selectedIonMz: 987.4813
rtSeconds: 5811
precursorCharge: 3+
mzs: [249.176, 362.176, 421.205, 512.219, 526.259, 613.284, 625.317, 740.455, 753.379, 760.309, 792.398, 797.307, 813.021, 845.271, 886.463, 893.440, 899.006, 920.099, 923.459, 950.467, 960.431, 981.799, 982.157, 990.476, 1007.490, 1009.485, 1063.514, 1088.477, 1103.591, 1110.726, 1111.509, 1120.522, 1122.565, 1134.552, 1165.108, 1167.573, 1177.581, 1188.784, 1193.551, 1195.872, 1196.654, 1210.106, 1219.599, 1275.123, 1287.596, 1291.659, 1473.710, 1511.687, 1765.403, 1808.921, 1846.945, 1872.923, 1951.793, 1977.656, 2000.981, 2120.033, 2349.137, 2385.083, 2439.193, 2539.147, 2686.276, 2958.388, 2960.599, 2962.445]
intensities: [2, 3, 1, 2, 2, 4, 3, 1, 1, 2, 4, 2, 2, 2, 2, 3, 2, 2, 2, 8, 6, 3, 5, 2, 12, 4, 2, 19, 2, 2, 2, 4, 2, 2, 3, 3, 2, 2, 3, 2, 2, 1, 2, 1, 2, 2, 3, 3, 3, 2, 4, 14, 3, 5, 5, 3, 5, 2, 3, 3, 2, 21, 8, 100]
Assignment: GAASEQSETVQPGDEILQLGGTAM[Oxidation]QGLTR (prob. 90%)
PTMs: oxidation on M24 | Molecular formula: C121H202N36O48S | Monoisotopic mass: 2959.4193 Da | Matched intensity: 26% | Bond coverage: 7 of 28 | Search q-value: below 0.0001 | Source protein: Pro-interleukin-16 (IL16, Q14005) | Location: 1269-1297
Ions assigned:
792.398,y7
893.440,y8 +T
950.467,y9 +G
1007.490,y10 +G
1872.923,y18
2000.981,y19 +Q
760.309,b8
960.431,b10 +TV
1088.477,b11 +Q
886.463,y9-CH4SO
990.476,y10-NH3
981.799,p-NH3 3+
625.317,internal PGDEIL

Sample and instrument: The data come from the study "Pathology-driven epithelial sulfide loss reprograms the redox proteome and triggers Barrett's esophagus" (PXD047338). Sample source (organism): Homo sapiens. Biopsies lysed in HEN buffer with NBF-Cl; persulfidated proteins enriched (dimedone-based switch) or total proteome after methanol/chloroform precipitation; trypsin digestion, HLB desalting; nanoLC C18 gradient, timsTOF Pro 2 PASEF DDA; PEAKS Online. Sample conditions: material: esophageal biopsy. Protease for the digest: trypsin. Measurements were performed with timsTOF Pro 2 as the instrument.